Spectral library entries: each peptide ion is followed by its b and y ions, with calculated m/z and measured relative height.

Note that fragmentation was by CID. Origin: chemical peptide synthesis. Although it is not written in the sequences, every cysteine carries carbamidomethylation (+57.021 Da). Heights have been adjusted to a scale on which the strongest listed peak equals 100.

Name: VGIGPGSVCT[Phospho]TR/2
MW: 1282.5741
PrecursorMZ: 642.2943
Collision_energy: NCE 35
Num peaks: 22
270.181 2 b3
276.167 15 y2
327.203 7 b4
424.255 1 b5
430.670 12 y7^2+
457.181 4 y3
479.197 28 y8^2+
481.277 4 b6
507.707 63 y9^2+
564.249 31 y10^2+
568.309 7 b7
592.760 100 y11^2+
617.211 12 y4
667.377 5 b8
716.280 8 y5
803.312 8 y6
827.408 3 b9
860.333 7 y7
957.386 30 y8
1008.422 1 b10
1014.407 14 y9
1109.470 1 b11

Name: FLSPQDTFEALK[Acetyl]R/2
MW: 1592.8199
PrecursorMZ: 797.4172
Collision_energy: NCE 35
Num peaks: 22
261.160 2 b2
345.224 4 y2
348.192 3 b3
458.309 5 y3
529.346 9 y4
575.299 2 y9^2+
623.825 100 y10^2+
658.388 27 y5
667.341 71 y11^2+
688.330 3 b6
789.378 5 b7
805.457 8 y6
906.504 8 y7
936.446 2 b8
1021.531 9 y8
1065.489 3 b9
1136.526 2 b10
1149.590 2 y9
1246.643 15 y10
1249.610 3 b11
1333.675 9 y11
1419.715 3 b12

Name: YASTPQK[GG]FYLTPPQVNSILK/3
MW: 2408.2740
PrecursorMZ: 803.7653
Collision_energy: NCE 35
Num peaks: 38
235.108 1 b2
322.140 1 b3
401.245 1 y7^2+
423.187 4 b4
449.771 6 y8^2+
460.313 2 y4
498.298 100 y9^2+
519.256 1 b8^2+
548.822 13 y10^2+
574.356 3 y5
600.788 2 b9^2+
605.364 3 y11^2+
648.299 7 b6
657.330 11 b10^2+
673.424 3 y6
686.895 9 y12^2+
707.854 18 b11^2+
756.380 5 b12^2+
760.430 6 y13^2+
881.499 1 y14^2+
890.437 3 b7
898.536 15 y8
918.470 1 b15^2+
945.528 1 y15^2+
975.491 3 b16^2+
994.054 14 y16^2+
995.588 76 y9
1037.505 4 b8
1044.578 4 y17^2+
1075.549 2 b18^2+
1088.094 6 y18^2+
1096.636 13 y10
1123.613 3 y19^2+
1132.092 3 b19^2+
1200.568 2 b9
1209.720 3 y11
1313.652 5 b10
1414.700 20 b11